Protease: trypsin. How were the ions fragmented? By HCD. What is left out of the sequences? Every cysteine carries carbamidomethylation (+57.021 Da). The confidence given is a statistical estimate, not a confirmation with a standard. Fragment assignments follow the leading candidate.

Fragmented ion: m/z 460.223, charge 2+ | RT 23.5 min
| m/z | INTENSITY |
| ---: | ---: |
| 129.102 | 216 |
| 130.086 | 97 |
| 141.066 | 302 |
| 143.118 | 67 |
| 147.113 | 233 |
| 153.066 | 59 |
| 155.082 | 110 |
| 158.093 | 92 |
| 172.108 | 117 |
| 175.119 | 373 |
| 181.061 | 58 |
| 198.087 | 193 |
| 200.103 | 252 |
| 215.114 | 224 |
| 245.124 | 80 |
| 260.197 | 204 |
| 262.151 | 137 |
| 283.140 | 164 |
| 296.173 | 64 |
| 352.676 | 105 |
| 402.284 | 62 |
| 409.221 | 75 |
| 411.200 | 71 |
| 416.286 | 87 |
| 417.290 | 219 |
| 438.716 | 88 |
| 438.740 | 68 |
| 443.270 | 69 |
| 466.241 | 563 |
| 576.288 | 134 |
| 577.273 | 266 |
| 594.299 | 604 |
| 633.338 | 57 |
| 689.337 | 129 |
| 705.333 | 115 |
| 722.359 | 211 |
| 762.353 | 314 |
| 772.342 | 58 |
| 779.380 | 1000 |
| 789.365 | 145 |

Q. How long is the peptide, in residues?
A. Peptide length = 8 residues.

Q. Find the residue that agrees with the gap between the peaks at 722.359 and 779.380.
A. That is a gap of 57.021, so it matches glycine (G) (residue mass 57.021).

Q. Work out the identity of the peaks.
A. y1 +R at 175.119 | y2 +S at 262.151 | y3 +F at 409.221 | y4 +G at 466.241 | y5 +Q at 594.299 | y6 +Q at 722.359 | y7 +G at 779.380 | b1 +(carb)-P at 141.066 | b2 +G at 198.087 | y1-NH3 at 158.093 | y2-NH3 at 245.124 | y5-H2O at 576.288 | y5-NH3 at 577.273 | y6-NH3 at 705.333 | y6-H2O^2+ at 352.676 | y7-NH3 at 762.353

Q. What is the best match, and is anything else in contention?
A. (carb)-PGQQGFSR
P(correct): 0.99
Alternative assignments: none

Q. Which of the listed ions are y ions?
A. y1, y2, y3, y4, y5, y6 and y7.

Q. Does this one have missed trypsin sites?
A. Missed cleavages: none.